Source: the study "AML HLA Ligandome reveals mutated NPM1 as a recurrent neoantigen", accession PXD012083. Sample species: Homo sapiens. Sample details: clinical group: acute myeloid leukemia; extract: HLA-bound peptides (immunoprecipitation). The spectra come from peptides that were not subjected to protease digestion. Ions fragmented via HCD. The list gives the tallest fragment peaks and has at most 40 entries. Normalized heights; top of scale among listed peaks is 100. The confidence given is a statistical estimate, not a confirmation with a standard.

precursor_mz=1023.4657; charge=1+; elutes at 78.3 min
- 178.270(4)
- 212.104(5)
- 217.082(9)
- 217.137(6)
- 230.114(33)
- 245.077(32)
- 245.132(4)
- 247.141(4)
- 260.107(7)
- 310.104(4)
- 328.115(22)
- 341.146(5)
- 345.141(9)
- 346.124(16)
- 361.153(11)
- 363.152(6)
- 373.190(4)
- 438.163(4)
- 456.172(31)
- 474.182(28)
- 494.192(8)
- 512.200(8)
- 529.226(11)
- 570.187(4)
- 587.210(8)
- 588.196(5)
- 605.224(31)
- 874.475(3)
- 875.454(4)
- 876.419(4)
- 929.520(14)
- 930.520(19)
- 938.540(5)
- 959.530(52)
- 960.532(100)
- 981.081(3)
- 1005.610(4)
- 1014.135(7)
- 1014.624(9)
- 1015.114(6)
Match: DETQMISSL
Confidence: confident, 98%
Molecular formula: C41H70N10O18S
Explained intensity: 32%
Bond coverage: 4 of 8
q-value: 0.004
Order not shown by the fragments: D1-E2, I6-L9
Peaks accounted for:
- 178.270(4) = ?
- 212.104(5) = ?
- 217.082(9) = a2
- 217.137(6) = ?
- 230.114(33) = ?
- 245.077(32) = b2
- 245.132(4) = ?
- 247.141(4) = ?
- 260.107(7) = ?
- 310.104(4) = ?
- 328.115(22) = ?
- 341.146(5) = ?
- 345.141(9) = ?
- 346.124(16) = b3
- 361.153(11) = TQM internal
- 363.152(6) = ?
- 373.190(4) = QMI internal
- 438.163(4) = ?
- 456.172(31) = b4-H2O
- 474.182(28) = b4
- 494.192(8) = ?
- 512.200(8) = ?
- 529.226(11) = ?
- 570.187(4) = ?
- 587.210(8) = b5-H2O
- 588.196(5) = b5-NH3
- 605.224(31) = b5
- 874.475(3) = ?
- 875.454(4) = ?
- 876.419(4) = ?
- 929.520(14) = ?
- 930.520(19) = ?
- 938.540(5) = ?
- 959.530(52) = ?
- 960.532(100) = ?
- 981.081(3) = ?
- 1005.610(4) = ?
- 1014.135(7) = ?
- 1014.624(9) = ?
- 1015.114(6) = ?